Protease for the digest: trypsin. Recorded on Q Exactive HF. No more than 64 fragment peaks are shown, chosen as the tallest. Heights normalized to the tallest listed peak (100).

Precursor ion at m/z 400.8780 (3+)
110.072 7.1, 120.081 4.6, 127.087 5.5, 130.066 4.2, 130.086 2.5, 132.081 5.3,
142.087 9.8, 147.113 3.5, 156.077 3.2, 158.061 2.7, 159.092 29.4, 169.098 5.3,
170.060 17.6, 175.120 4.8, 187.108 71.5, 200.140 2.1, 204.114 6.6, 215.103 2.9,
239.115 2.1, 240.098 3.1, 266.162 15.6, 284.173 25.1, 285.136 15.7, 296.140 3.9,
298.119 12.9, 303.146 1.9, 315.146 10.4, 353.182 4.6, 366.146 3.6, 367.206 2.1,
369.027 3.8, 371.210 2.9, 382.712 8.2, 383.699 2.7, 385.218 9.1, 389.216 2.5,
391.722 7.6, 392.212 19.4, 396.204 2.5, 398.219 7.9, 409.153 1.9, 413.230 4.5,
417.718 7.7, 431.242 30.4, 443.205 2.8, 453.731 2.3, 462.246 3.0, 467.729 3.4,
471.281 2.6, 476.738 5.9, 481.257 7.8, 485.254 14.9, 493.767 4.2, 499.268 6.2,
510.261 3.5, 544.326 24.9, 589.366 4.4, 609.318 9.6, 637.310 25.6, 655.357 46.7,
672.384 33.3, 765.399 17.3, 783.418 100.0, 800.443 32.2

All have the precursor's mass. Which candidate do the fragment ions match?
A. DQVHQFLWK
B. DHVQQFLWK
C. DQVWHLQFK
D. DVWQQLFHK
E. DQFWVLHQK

The answer is D. How many b and y ions match? 1 for A, 1 for B, 2 for C, 8 for D and 1 for E.

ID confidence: 99%
Assignments: y6-NH3+ (783.418); a2+ (187.108); y5-NH3+ (655.357); y5+ (672.384); y6+ (800.443); y3+ (431.242); immonium W (159.092); y2+ (284.173); y4+ (544.326); y6-NH3++ (392.212); internal FH (285.136); y2-H2O+ (266.162); y7-NH3++ (485.254); internal WQ (315.146); internal LFH (398.219); immonium H (110.072); immonium F (120.081); y3-H2O+ (413.230); y7++ (493.767); y1+ (147.113); b2+ (215.103); internal WQQ (443.205); y1-NH3+ (130.086)